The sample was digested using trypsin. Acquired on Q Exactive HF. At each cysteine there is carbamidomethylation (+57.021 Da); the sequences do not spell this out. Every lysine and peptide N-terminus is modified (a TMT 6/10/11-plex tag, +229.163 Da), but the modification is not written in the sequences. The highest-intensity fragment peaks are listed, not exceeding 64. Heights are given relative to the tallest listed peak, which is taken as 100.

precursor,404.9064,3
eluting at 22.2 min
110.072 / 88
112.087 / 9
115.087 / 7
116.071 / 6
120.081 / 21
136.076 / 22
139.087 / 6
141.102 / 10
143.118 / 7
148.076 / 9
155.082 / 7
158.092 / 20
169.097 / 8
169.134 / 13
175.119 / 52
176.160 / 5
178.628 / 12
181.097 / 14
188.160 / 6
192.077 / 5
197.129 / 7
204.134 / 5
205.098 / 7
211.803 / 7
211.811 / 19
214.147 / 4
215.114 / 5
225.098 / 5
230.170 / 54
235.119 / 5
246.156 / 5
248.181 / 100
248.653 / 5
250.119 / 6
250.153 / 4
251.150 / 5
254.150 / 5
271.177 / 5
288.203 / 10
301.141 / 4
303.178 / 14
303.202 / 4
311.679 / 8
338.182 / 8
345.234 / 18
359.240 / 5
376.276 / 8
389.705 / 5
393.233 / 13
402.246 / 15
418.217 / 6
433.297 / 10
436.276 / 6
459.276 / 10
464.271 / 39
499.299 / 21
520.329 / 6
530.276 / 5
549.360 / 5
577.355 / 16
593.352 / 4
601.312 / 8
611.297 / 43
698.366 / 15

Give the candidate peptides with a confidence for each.
YAIHPVAGR (confident, 99%)

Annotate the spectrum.
Imm-H at 110.072, Imm-R-NH3 at 112.087, Imm-Y at 136.076, y(1)-NH3 at 158.092, y(1) at 175.119, y(2)-NH3 at 215.114, tag ion at 230.170, y(5)++ at 250.153, y(3) at 303.178, b(1) at 393.233, y(4) at 402.246, a(2) at 436.276, b(2) at 464.271, y(5) at 499.299, a(3) at 549.360, b(3) at 577.355

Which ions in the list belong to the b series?
b1, b2 and b3.

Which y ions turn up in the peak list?
y1, y3, y4 and y5.